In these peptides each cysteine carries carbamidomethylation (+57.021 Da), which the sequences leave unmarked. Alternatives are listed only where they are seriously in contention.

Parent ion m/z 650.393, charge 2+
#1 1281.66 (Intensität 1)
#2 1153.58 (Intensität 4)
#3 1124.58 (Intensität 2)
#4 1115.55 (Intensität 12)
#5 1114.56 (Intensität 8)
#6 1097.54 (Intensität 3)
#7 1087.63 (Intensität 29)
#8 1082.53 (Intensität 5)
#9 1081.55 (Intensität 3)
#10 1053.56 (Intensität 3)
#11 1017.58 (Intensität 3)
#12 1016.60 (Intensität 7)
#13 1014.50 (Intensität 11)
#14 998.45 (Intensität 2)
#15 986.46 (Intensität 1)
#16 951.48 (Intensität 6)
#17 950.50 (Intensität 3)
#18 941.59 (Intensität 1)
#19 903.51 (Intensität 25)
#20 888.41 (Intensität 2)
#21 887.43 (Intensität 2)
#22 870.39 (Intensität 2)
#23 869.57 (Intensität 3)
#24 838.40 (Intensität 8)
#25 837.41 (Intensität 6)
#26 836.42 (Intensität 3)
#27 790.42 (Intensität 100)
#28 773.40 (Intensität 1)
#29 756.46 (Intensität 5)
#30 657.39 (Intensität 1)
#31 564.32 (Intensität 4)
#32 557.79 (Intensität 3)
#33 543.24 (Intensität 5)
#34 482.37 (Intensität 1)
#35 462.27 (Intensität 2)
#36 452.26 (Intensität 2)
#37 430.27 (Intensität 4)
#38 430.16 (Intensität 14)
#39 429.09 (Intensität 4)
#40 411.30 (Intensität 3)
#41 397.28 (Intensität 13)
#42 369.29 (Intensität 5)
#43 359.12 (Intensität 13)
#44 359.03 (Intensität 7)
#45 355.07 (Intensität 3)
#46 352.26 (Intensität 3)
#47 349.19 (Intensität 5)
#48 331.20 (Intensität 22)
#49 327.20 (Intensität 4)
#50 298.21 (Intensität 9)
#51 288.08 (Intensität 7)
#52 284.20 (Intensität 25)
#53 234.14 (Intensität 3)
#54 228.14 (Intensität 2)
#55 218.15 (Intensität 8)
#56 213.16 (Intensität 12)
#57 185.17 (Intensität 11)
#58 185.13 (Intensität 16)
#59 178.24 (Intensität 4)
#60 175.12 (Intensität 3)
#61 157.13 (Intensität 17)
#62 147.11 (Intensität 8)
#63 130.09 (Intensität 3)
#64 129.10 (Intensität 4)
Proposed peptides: {"VLALLPEFNKR": "99%"}
Elemental formula: C61H102N16O15
Monoisotopic mass: 1298.7711 Da
Share of listed intensity explained: 54%
Bond coverage: 6 of 10
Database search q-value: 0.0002
Source protein: 1-Cys peroxiredoxin (LOC113495619, A0A7E5VPM0)
Species: Trichoplusia ni
Fragment ions: y1 at 175.12, y4 at 564.32, y6 at 790.42, y7 at 903.51, y7^2+ at 452.26, y9 at 1087.63, b2 at 213.16, b3 at 284.20, b4 at 397.28, y6-17 at 773.40, a2 at 185.17, a4 at 369.29, int(LA-28) at 157.13, int(LA) at 185.13, int(LAL) at 298.21, int(LALL) at 411.30

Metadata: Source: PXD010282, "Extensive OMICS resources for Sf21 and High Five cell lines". Species in the dataset: Spodoptera frugiperda and Trichoplusia ni. Recorded for this sample: strain: High Five; material: cells; extract: tryptic peptides, high pH reversed-phase prefractionated; method: MaxQuant Andromeda peak list, HCD FTMS. Proteins were digested with trypsin. Peaks come from MaxQuant's processed lists, in which most multiply charged fragments are given as 1+.